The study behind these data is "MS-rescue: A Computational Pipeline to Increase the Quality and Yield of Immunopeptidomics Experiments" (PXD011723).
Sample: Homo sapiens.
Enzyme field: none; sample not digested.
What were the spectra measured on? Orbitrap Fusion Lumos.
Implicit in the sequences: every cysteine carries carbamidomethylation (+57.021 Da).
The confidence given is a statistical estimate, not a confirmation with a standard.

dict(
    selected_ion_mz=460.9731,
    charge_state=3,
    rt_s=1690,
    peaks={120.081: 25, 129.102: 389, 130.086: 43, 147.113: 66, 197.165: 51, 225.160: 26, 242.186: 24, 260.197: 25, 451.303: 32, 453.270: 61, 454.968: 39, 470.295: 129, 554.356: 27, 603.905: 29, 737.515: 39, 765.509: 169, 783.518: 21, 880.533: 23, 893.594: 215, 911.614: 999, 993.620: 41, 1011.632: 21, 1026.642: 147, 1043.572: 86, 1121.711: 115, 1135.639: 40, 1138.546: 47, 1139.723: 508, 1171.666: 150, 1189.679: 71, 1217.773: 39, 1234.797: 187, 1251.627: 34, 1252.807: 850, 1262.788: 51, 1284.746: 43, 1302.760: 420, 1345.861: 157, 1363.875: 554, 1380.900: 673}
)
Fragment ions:
y1-H2O	129.102
y1-NH3	130.086
y1	147.113
b2-NH3	225.160
b2	242.186
y2	260.197
b4-NH3	453.270
precursor-H2O+++	454.968
b4	470.295
y8	911.614
y9	1026.642
b10	1121.711
y10	1139.723
b11-NH3	1217.773
b11	1234.797
y11	1252.807
precursor	1380.900
Possible peptides:
1. KLIDPKRAKALK, 99%
Modifications: none
Mass error: -0.1 ppm
Intensity explained: 65%
Cleavages seen: 6 of 11
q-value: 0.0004
From protein: Heterogeneous nuclear ribonucleoprotein D-like (HNRNPDL, O14979)
Protein positions: 216-227
Species: Homo sapiens
Neutral mass: 1379.897 Da
Stretches of unproven order: P5-A10